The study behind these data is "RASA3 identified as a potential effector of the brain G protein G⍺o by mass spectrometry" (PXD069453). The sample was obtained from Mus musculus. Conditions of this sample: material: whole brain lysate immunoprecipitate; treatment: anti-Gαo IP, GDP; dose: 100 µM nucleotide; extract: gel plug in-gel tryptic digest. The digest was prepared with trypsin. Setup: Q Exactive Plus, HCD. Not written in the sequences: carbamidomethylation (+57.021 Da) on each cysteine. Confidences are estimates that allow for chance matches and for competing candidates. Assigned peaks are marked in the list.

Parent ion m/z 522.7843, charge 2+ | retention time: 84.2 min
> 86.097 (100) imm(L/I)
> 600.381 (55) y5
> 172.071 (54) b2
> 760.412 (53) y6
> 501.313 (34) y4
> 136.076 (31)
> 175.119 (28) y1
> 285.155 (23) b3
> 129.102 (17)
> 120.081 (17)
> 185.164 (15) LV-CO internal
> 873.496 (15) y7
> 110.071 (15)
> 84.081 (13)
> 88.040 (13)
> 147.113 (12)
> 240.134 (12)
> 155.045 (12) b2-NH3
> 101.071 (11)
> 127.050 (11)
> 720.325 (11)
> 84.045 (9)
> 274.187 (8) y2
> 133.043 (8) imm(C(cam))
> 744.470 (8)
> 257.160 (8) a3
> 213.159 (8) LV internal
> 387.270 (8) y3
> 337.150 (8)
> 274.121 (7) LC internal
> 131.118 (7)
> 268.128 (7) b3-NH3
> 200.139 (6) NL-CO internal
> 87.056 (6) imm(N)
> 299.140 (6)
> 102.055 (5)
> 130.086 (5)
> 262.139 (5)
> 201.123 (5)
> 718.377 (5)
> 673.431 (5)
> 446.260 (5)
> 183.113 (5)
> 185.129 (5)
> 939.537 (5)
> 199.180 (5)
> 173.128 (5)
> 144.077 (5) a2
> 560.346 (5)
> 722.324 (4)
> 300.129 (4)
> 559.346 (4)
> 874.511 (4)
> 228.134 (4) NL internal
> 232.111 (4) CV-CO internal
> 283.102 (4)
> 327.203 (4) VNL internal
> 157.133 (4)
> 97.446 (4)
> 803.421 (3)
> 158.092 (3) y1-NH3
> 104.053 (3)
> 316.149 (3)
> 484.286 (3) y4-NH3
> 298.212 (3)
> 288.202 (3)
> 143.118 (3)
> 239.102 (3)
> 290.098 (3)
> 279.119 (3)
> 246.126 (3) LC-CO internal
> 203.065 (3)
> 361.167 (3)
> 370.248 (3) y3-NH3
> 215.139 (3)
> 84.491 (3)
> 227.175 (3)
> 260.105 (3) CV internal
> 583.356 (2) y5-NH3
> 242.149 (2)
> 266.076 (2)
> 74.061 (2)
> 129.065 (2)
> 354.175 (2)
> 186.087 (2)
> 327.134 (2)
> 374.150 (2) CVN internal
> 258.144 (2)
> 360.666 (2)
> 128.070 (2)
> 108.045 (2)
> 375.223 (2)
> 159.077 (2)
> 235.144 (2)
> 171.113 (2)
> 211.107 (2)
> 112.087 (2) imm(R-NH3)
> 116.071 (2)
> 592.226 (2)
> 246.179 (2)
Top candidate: GNLCVNLVR
Confidence: very strong, 99%
Formula: C43H77N15O13S
Calculated monoisotopic mass: 1043.5546 Da
Precursor mass error: -0.5 ppm
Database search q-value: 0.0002
Neutral mass: 1043.554 Da
Apparently also in the isolation window: NGQALLALDK [z=2] - y1 147.113, y2 262.139, b3 300.129, y3 375.223, y4 446.260, y5 559.346